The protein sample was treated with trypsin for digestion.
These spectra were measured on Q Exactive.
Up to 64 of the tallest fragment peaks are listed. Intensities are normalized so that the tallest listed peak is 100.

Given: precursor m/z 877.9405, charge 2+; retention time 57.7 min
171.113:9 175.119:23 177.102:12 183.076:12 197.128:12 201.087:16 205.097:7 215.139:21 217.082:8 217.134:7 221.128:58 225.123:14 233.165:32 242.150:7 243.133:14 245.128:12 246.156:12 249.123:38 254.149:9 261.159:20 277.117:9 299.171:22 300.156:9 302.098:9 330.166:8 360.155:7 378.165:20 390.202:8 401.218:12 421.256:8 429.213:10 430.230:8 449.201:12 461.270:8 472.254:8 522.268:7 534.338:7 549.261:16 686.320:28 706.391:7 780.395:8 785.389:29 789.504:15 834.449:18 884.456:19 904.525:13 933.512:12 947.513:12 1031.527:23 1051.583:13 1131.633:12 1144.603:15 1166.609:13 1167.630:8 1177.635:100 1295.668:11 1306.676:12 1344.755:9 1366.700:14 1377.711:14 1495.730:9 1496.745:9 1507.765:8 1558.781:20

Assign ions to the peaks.
175.119	y1+
221.128	a2+
249.123	b2+
299.171	VQA internal
360.155	b3-H2O+
378.165	b3+
449.201	b4+
472.254	PFVQ internal
522.268	y4+
706.391	y6+
834.449	y7+
933.512	y8+
1177.635	y10+
1306.676	y11+
1377.711	y12+

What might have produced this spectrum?
TFEAEPFVQALFAER
Confidence in the match: 0.99

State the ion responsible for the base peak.
The ion at m/z 1177.635 is y10+, corresponding to the last 10 residues (PFVQALFAER), charge 1+.

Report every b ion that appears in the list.
b2, b3 and b4.